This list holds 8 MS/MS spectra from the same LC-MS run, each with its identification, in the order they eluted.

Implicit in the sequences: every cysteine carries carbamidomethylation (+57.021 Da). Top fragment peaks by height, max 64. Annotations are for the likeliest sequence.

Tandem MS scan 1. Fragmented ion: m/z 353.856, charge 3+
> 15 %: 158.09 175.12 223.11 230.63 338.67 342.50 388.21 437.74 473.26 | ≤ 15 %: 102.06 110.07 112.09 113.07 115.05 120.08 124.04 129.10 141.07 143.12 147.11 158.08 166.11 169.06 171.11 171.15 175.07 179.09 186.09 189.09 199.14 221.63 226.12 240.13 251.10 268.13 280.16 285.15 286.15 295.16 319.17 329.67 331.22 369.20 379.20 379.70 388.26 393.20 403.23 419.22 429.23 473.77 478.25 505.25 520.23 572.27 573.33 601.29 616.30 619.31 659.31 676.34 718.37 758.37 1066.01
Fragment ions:
175.12 → y1 +R
331.22 → y2 +R
166.11 → y2^2+
230.63 → y3^2+ +E
295.16 → y4^2+ +E
676.34 → y5 +S
338.67 → y5^2+
388.21 → y6^2+ +V
437.74 → y7^2+ +V
473.26 → y8^2+ +A
186.09 → b2 +NA
285.15 → b3 +V
221.63 → y3-H2O^2+
572.27 → y4-NH3
286.15 → y4-H2O^2+
659.31 → y5-NH3
329.67 → y5-H2O^2+
758.37 → y6-NH3
379.20 → y6-H2O^2+
379.70 → y6-NH3^2+
429.23 → y7-NH3^2+
169.06 → b2-NH3
268.13 → b3-NH3
158.09 → a2
143.12 → internal-AV-CO
171.11 → internal-AV
171.15 → internal-VV-CO
199.14 → internal-VV
102.06 → E immonium
112.09 → R-NH3 immonium
Leading candidate: NAVVSEERR (confidence 99%)
Calculated monoisotopic mass: 1058.5469 Da
Cleavages seen: 8 of 8
Residues the ladder does not order: none

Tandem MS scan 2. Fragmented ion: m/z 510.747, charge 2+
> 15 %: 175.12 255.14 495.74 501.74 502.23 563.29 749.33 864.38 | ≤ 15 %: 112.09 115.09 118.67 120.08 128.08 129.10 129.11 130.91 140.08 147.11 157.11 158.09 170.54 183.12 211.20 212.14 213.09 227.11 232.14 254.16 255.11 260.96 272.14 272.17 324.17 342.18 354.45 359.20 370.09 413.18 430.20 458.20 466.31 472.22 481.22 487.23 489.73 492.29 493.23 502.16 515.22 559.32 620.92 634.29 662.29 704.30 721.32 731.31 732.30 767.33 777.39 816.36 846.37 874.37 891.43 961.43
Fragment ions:
175.12 → y1 +R
272.17 → y2 +P
359.20 → y3 +S
563.29 → y5 +GF
864.38 → y8 +DGE
272.14 → b2 +RD
458.20 → b4 +GE
515.22 → b5 +G
662.29 → b6 +F
846.37 → b8 +SP
157.11 → y1-H2O
158.09 → y1-NH3
254.16 → y2-H2O
255.14 → y2-NH3
342.18 → y3-NH3
255.11 → b2-NH3
731.31 → b7-H2O
732.30 → b7-NH3
129.11 → a1
430.20 → a4
634.29 → a6
501.74 → prec-H2O^2+
502.23 → prec-NH3^2+
112.09 → R-NH3 immonium
120.08 → F immonium
Leading candidate: RDGEGFSPR (confidence 99%)
Calculated monoisotopic mass: 1019.4785 Da
Cleavages seen: 7 of 8
Organism: Marchantia polymorpha
Residues the ladder does not order: G3-E4

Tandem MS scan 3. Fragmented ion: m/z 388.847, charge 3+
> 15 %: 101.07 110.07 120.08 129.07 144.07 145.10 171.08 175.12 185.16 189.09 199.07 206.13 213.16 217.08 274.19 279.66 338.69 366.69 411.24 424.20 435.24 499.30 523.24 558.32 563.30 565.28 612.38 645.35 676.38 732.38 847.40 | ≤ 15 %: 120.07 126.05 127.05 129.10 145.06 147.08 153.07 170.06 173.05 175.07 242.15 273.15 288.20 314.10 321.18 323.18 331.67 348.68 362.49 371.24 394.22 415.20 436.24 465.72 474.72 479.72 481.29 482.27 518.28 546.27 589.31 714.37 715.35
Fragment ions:
175.12 → y1 +R
274.19 → y2 +V
411.24 → y3 +H
206.13 → y3^2+
558.32 → y4 +F
279.66 → y4^2+
645.35 → y5 +S
323.18 → y5^2+
732.38 → y6 +S
366.69 → y6^2+
847.40 → y7 +D
424.20 → y7^2+
474.72 → y8^2+ +T
217.08 → b2 +TD
394.22 → y3-NH3
714.37 → y6-H2O
715.35 → y6-NH3
415.20 → y7-H2O^2+
465.72 → y8-H2O^2+
523.24 → y9-H2O^2+
199.07 → b2-H2O
189.09 → a2
147.08 → internal-SS-CO
175.07 → internal-SS
110.07 → H immonium
120.08 → F immonium
Leading candidate: TDTDSSFHVR (confidence 99%)
Calculated monoisotopic mass: 1163.5207 Da
Cleavages seen: 8 of 9
Organism: Marchantia polymorpha
Residues the ladder does not order: T1-D2

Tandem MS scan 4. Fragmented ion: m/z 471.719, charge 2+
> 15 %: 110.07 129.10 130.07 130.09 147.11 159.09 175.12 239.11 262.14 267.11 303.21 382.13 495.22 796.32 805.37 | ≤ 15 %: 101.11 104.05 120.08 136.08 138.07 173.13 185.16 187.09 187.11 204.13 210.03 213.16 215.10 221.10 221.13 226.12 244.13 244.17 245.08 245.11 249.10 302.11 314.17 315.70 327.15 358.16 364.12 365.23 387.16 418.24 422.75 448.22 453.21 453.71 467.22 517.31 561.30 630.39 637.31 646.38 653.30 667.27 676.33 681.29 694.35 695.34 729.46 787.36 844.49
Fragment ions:
147.11 → y1 +K
262.14 → y2 +D
448.22 → y3 +W
561.30 → y4 +L
676.33 → y5 +D
805.37 → y6 +E
267.11 → b2 +HE
382.13 → b3 +D
495.22 → b4 +L
681.29 → b5 +W
796.32 → b6 +D
129.10 → y1-H2O
130.09 → y1-NH3
244.13 → y2-H2O
245.11 → y2-NH3
787.36 → y6-H2O
249.10 → b2-H2O
364.12 → b3-H2O
239.11 → a2
467.22 → a4
653.30 → a5
245.08 → internal-ED
302.11 → internal-WD
358.16 → internal-EDL
101.11 → K immonium
110.07 → H immonium
159.09 → W immonium
Leading candidate: HEDLWDK (confidence 99%)
Calculated monoisotopic mass: 941.4243 Da
Cleavages seen: 6 of 6
Organism: Marchantia polymorpha
Residues the ladder does not order: none

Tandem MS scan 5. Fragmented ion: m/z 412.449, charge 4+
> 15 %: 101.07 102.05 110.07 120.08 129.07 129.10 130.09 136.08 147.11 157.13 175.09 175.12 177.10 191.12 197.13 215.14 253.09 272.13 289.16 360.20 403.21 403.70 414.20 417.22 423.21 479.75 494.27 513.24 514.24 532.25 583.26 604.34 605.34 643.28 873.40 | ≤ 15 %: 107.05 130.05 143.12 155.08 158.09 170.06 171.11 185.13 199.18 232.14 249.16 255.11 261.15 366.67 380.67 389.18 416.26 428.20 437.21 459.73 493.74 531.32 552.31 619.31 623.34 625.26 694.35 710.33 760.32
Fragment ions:
175.12 → y1 +R
289.16 → y2 +N
360.20 → y3 +A
417.22 → y4 +G
532.25 → y5 +D
253.09 → b2 +HD
760.32 → b6
380.67 → b6^2+
873.40 → b7 +I
437.21 → b7^2+
493.74 → b8^2+ +L
158.09 → y1-NH3
272.13 → y2-NH3
514.24 → y5-H2O
643.28 → y6-H2O
428.20 → b7-H2O^2+
102.05 → E immonium
110.07 → H immonium
136.08 → Y immonium
Leading candidate: HDKESYILEDGANR (confidence 99%)
Calculated monoisotopic mass: 1645.7696 Da
Cleavages seen: 9 of 13
Residues the ladder does not order: H1-D2, K3-Y6

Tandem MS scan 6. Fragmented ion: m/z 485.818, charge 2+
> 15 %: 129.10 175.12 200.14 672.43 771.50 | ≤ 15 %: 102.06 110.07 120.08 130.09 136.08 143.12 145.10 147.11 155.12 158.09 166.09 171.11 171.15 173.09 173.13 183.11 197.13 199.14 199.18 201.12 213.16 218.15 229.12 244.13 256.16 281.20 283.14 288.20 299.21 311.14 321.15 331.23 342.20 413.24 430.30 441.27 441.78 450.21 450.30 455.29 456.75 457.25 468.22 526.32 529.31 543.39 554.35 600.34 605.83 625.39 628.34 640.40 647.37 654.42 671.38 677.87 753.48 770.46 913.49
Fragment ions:
147.11 → y1 +K
218.15 → y2 +A
331.23 → y3 +L
430.30 → y4 +V
543.39 → y5 +I
672.43 → y6 +E
771.50 → y7 +V
450.30 → y8^2+ +K
200.14 → b2 +AK
299.21 → b3 +V
640.40 → b6 +EIV
753.48 → b7 +L
129.10 → y1-H2O
130.09 → y1-NH3
201.12 → y2-NH3
654.42 → y6-H2O
441.78 → y8-NH3^2+
183.11 → b2-NH3
281.20 → b3-H2O
342.20 → internal-VEI
441.27 → internal-VEIV
455.29 → internal-EIVL
102.06 → E immonium
Leading candidate: AKVEIVLAK (confidence 99%)
Calculated monoisotopic mass: 969.6223 Da
Cleavages seen: 8 of 8
Organism: Marchantia polymorpha
Residues the ladder does not order: none

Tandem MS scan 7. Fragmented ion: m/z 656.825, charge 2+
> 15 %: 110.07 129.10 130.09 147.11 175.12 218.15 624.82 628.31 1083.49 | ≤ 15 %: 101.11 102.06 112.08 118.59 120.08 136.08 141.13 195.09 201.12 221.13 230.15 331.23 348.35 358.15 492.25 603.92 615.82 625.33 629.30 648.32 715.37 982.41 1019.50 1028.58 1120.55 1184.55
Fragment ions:
147.11 → y1 +K
218.15 → y2 +A
331.23 → y3 +I
1083.49 → y9
1184.55 → y10 +T
230.15 → b2 +KT
492.25 → b4 +FD
982.41 → b8
129.10 → y1-H2O
130.09 → y1-NH3
201.12 → y2-NH3
1019.50 → y9-CH4SO
1120.55 → y10-CH4SO
101.11 → a1
624.82 → prec-CH4SO^2+
648.32 → prec-NH3^2+
102.06 → E immonium
120.08 → F immonium
Leading candidate: KTFDM[+15.9949]VEDIAK (confidence 99%)
Calculated monoisotopic mass: 1311.6381 Da
Cleavages seen: 6 of 10
Residues the ladder does not order: F3-D4, M5-D8

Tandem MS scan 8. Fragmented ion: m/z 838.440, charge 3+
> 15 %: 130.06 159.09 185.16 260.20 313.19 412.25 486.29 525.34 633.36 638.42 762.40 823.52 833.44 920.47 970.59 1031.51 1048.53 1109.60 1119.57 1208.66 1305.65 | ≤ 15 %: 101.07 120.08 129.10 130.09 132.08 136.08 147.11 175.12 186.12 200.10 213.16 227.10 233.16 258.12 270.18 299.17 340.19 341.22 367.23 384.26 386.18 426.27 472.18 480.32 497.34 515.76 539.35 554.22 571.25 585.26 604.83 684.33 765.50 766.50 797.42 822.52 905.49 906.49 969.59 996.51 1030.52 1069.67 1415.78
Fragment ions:
147.11 → y1 +K
260.20 → y2 +L
486.29 → y4 +PE
633.36 → y5 +F
762.40 → y6 +E
833.44 → y7 +A
920.47 → y8 +S
1048.53 → y9 +Q
1119.57 → y10 +A
1305.65 → y11 +W
213.16 → b2 +LV
270.18 → b3 +G
341.22 → b4 +A
412.25 → b5 +A
525.34 → b6 +I
638.42 → b7 +I
1109.60 → b12
1208.66 → b13 +V
129.10 → y1-H2O
130.09 → y1-NH3
1030.52 → y9-H2O
1031.51 → y9-NH3
515.76 → y9-H2O^2+
185.16 → a2
384.26 → a5
497.34 → a6
200.10 → internal-AQ
227.10 → internal-PE
258.12 → internal-WA
299.17 → internal-IGQ
313.19 → internal-GAAI
101.07 → Q immonium
120.08 → F immonium
159.09 → W immonium
Leading candidate: LVGAAIIGQDGNVWAQSAEFPELK (confidence 99%)
Calculated monoisotopic mass: 2512.2962 Da
Cleavages seen: 17 of 23
Organism: Marchantia polymorpha
Residues the ladder does not order: L1-V2, G8-N12, P21-E22

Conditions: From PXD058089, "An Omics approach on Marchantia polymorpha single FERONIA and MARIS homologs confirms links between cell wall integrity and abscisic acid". Sample origin: Marchantia polymorpha. Proteolysis was carried out with trypsin. Instrument: Q Exactive Plus, HCD.